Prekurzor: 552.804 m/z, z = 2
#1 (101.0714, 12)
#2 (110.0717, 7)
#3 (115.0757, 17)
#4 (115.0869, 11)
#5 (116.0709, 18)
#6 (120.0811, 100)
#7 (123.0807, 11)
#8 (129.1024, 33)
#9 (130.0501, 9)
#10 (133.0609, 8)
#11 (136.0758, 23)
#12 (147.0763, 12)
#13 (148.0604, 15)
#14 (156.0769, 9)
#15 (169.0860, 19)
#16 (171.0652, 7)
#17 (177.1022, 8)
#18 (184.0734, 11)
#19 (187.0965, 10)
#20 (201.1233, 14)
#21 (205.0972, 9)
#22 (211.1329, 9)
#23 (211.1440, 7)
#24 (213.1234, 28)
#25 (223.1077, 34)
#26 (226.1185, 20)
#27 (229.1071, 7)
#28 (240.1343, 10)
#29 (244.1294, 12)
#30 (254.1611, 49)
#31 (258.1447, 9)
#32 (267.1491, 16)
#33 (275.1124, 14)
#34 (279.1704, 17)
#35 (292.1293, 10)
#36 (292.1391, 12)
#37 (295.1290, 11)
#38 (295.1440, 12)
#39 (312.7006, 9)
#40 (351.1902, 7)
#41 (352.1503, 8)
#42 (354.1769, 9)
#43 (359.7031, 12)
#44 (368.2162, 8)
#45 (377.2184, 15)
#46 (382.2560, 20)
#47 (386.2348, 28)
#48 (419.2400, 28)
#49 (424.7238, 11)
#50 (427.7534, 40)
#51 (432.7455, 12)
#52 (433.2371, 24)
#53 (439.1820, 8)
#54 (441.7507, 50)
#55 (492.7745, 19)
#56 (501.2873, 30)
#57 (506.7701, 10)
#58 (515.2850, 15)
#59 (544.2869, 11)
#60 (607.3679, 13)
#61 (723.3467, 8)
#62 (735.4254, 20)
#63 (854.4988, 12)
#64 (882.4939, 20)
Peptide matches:
* RPKPQQFFG	0.99
Elemental formula: C52H77N15O12
Calculated mass: 1103.5876 Da
Bond coverage: 6 of 8
Organism: Mus musculus
Measured neutral mass: 1103.593 Da
Order taken from the database: R1-P2, P4-Q5
Identified fragments:
120.08  imm. F
441.75  b7^2
254.16  b2
223.11  y2
433.24  b7-NH3^2
382.26  b3
882.49  b7
735.43  b6
515.29  b8^2
607.37  b5
101.07  imm. Q
854.50  a7
432.75  b7-H2O^2
359.70  b6-NH3^2
544.29  prec-NH3^2
506.77  b8-NH3^2
205.10  y2-H2O
354.18  int. PQQ
723.35  y6
368.22  b6^2

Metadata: Biological source: Mus musculus. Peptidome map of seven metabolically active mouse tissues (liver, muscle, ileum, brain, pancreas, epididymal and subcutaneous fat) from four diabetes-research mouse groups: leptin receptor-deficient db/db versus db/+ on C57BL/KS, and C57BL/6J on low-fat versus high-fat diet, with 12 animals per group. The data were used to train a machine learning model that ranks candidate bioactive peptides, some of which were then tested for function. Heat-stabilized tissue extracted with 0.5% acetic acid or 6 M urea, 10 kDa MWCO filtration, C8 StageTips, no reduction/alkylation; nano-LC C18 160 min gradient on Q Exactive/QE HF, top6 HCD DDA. Sample details: material: brain; strain: C57BL/KS; genotype: Lepr db/+; health: lean control; time: age 15 weeks. The samples were not digested with a protease. Dissociation method: HCD.